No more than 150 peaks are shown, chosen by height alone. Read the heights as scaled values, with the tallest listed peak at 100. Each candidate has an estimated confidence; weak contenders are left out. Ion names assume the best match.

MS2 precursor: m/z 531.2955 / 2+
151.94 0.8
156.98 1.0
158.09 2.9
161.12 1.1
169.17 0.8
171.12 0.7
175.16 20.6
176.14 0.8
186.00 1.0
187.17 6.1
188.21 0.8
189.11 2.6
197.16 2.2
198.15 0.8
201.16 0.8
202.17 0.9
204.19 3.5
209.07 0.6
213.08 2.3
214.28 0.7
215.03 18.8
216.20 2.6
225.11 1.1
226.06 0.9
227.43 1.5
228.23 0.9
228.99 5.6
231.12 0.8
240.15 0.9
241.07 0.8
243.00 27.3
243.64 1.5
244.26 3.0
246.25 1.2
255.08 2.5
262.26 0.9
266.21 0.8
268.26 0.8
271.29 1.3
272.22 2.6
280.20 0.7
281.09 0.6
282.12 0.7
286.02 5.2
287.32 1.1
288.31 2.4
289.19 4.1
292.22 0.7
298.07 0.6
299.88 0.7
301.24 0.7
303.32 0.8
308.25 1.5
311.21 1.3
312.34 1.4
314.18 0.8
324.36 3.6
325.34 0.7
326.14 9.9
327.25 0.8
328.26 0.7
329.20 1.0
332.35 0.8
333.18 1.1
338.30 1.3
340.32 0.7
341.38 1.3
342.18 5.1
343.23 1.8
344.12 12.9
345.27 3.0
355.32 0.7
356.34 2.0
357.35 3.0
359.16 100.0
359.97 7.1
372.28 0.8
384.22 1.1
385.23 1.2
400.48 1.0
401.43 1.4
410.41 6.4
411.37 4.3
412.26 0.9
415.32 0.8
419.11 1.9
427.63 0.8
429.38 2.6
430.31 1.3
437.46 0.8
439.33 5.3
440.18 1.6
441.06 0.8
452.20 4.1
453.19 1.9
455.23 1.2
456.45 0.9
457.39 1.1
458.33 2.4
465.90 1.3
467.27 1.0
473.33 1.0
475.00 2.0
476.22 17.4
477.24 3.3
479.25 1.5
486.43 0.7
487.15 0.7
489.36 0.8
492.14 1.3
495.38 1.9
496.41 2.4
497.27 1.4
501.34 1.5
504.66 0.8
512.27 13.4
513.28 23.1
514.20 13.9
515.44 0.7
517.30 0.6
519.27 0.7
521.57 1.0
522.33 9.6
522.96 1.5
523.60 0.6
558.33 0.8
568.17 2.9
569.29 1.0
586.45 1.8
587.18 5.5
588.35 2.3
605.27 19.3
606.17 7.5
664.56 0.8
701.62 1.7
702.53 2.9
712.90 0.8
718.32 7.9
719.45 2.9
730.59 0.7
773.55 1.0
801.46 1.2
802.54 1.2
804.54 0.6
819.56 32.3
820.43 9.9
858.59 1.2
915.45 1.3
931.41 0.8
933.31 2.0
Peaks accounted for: y2 204.19; y5 476.22; y6 605.27; y7 718.32; y8 819.56; b2 243.00; b3 344.12; y6-H2O 587.18; b3-H2O 326.14; b4-H2O 439.33; b5-H2O 568.17; a2 215.03; precursor-H2O^2 522.33; b4-H2O 13C 440.18; y5 13C 477.24; b5-H2O 13C 569.29; y6-H2O 13C 588.35; y6 13C 606.17; y7 13C 719.45; y8 13C 820.43
Best candidate: LETIEGSKGK - good
Elemental formula: C45H80N12O17; Calculated mass: 1060.5764 Da; Error: +0.0 ppm; Intensity explained: 35%; Protein match: Pyruvate dehydrogenase E1 component (aceE, P0AFG9); Residues: 717-726; Observed mass: 1060.576 Da

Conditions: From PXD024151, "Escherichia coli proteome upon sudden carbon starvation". The sample is from Escherichia coli. The proteins had been digested by trypsin. Data were collected with CID fragmentation on LTQ Orbitrap Elite. The fragment scans are low resolution (about ±0.5 m/z).